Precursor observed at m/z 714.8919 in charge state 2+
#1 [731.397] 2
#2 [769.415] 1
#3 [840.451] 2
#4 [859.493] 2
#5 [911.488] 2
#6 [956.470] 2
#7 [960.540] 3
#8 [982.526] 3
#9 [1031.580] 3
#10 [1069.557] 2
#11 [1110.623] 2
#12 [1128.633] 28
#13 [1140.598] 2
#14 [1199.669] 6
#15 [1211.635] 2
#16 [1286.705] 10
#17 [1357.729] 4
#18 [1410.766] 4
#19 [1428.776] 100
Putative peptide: AASAPATKEELAAAK - 99%
Modified residues: none | Precursor error: +5.1 ppm | Share of listed intensity explained: 93% | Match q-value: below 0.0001 | Precursor neutral mass: 1427.769 Da
Peak identities:
- 1428.776: precursor
- 1128.633: y11
- 1286.705: y13
- 1199.669: y12
- 1357.729: y14
- 960.540: y9
- 1031.580: y10
- 859.493: y8
- 731.397: y7
- 1140.598: b12
- 1211.635: b13
- 1069.557: b11
- 956.470: b10
- 1110.623: y11-H2O

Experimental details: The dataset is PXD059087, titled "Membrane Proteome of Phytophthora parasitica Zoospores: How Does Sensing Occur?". The biological source of the sample is Phytophthora nicotianae. Sample details: material: zoospore flagella membrane fraction; time: zoospore stage; medium: V8 liquid medium, then 2% water agar for 7 days, zoospores released in water; extract: membrane-enriched (Mem-PER), SDS-PAGE gel band in-gel tryptic digest. Enzyme used for proteolysis: trypsin. Acquisition instrument: timsTOF Pro.